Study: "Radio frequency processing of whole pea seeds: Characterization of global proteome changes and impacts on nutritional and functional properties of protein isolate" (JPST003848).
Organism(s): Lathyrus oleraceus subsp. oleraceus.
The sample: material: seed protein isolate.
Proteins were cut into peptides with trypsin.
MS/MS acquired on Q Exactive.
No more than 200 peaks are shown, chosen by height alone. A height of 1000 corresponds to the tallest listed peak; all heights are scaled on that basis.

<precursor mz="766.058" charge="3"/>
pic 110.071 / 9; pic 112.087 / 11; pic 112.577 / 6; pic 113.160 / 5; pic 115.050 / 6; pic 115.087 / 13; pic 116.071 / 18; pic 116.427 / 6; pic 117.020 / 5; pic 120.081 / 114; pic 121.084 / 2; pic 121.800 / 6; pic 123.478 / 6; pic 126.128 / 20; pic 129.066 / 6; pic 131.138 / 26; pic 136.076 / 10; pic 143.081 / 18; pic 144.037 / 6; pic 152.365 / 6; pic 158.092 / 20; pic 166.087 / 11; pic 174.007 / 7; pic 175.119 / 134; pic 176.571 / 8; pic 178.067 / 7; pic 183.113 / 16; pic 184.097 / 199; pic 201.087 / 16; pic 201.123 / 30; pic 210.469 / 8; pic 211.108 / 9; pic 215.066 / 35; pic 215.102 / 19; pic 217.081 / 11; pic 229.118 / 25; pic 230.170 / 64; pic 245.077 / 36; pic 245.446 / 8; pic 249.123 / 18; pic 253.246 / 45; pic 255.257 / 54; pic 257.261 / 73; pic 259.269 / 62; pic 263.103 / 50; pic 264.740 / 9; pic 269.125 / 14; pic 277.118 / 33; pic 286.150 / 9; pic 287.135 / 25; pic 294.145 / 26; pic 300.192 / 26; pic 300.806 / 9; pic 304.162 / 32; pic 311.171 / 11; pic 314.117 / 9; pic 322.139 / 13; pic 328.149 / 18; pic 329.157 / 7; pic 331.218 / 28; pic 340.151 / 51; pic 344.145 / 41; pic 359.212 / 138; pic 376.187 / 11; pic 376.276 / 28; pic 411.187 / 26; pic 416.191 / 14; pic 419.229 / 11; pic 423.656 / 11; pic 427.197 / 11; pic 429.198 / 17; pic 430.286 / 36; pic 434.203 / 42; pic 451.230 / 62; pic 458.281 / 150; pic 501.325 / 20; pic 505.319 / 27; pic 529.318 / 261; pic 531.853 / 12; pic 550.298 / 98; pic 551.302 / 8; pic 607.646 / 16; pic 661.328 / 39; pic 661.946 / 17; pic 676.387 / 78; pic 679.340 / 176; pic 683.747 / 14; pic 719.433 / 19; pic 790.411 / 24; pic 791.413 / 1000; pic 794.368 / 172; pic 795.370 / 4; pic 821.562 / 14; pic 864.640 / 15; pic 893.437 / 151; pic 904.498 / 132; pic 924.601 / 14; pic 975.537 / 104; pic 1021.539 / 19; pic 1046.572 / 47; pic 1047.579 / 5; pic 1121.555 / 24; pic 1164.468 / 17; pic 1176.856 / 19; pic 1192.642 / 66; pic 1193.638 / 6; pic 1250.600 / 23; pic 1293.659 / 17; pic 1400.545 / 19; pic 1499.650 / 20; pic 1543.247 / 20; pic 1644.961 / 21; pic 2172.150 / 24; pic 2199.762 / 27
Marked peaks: 175.119 y1 +R, 304.162 y2 +E, 451.230 y3 +F, 550.298 y4 +V, 679.340 y5 +E, 794.368 y6 +D, 893.437 y7 +V, 1121.555 y8 +K(succ), 1250.600 y9 +E, 359.212 b1 +(tmt)-E, 458.281 b2 +V, 529.318 b3 +A, 676.387 b4 +F, 791.413 b5 +D, 904.498 b6 +I, 975.537 b7 +A, 1046.572 b8 +A, 158.092 y1-NH3, 286.150 y2-H2O, 287.135 y2-NH3, 434.203 y3-NH3, 331.218 a1, 430.286 a2, 501.325 a3, 115.087 int. AA-CO, 143.081 int. AA, 201.087 int. AE, 201.123 int. DI-CO, 215.102 int. VD, 217.081 int. DE-CO, 229.118 int. DI, 245.077 int. DE, 249.123 int. FE-CO, 263.103 int. FD, 277.118 int. FE, 344.145 int. VDE, 376.187 int. FDI, 411.187 int. AEK(succ)-H2O, 429.198 int. AEK(succ), 112.087 Imm-R-NH3, 120.081 Imm-F, 230.170 tag ion, 126.128 reporter, 131.138 reporter, 121.084 Imm-F isotope, 551.302 y4 isotope, 795.370 y6 isotope, 1047.579 b8 isotope
Putative peptide: (tmt)-EVAFDIAAEK(succ)VDEVFER
Confidence in the match: very likely
Modified residues: a TMT 6/10/11-plex tag on the N-terminus and succinylation on K10 | Formula: C100[13C]4H159N22[15N]O35 | Backbone bonds with an ion: 16 of 16 | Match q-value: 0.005 | Protein match: p54 protein (p54, O49927) | Species: Pisum sativum | Order taken from the database: none